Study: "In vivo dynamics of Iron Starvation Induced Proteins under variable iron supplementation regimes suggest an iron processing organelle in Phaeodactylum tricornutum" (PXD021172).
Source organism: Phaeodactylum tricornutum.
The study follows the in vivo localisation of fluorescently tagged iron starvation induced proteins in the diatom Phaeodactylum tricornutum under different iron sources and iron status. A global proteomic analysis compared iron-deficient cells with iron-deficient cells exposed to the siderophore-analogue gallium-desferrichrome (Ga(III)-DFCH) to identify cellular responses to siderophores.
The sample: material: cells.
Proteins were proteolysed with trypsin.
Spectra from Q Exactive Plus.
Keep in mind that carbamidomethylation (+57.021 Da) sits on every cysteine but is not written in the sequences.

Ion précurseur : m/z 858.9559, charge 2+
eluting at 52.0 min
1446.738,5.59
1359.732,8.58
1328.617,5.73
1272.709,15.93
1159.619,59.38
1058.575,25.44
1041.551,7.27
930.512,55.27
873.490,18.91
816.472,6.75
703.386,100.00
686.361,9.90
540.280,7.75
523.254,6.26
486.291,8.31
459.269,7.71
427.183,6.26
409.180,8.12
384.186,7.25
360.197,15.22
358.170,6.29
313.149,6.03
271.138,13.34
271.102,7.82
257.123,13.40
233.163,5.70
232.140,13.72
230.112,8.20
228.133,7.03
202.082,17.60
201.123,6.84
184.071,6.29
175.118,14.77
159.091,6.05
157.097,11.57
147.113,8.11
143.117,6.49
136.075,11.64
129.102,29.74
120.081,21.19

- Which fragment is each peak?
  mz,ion
175.12,y1
232.14,y2
360.20,y3
459.27,y4
703.39,y6
816.47,y7
873.49,y8
930.51,y9
1058.58,y10
1159.62,y11
1272.71,y12
1359.73,y13
157.10,b2
271.14,b3
358.17,b4
686.36,y6-NH3
1041.55,y10-NH3
540.28,b6-H2O
129.10,a2
184.07,int. NS-H2O
201.12,int. SI
202.08,int. NS
228.13,int. VQ
230.11,int. TQ
120.08,immonium F

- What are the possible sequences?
  GVNSSITQGGIPFVQGR
Reliability: 99%